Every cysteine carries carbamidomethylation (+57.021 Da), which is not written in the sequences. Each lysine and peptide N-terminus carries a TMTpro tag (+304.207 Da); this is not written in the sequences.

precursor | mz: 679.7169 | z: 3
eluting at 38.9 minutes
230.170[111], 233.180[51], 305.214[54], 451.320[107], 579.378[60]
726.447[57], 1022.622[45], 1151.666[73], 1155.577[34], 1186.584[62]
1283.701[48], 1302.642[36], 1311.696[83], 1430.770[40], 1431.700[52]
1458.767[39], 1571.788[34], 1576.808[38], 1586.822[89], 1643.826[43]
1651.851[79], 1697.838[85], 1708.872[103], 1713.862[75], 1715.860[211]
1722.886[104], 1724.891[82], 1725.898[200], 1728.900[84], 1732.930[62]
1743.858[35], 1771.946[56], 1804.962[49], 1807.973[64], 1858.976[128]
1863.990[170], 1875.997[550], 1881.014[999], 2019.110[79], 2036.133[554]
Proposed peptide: NKGNECFQK
Conf.: 90%
Not ruled out: none found
Modified residues: only the fixed ones
Elemental formula: C70[13C]21H148N18[15N]6O25S
Error: -0.3 ppm
Backbone bonds with an ion: 6 of 8
From protein: Stress-induced-phosphoprotein 1 (Stip1, O35814)
Residues: 365-373
Protein's organism: Rattus norvegicus
Fragment ions: 305.214 (cleaved tag), 451.320 (y1), 579.378 (y2), 726.447 (y3), 1022.622 (b4), 1151.666 (b5), 1186.584 (y7), 1283.701 (a6), 1311.696 (b6), 1430.770 (a7), 1458.767 (b7), 1586.822 (b8)

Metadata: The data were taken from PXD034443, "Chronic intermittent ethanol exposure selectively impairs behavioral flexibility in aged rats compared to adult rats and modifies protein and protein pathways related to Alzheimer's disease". The sample was taken from Rattus norvegicus. Recorded for this sample: material: hippocampus; time: young adult (8 weeks old at start); tmt mix: ethanol gavage and water gavage rats; fraction: 10. Protease for the digest: trypsin. The experiment used Q Exactive HF as its mass spectrometer.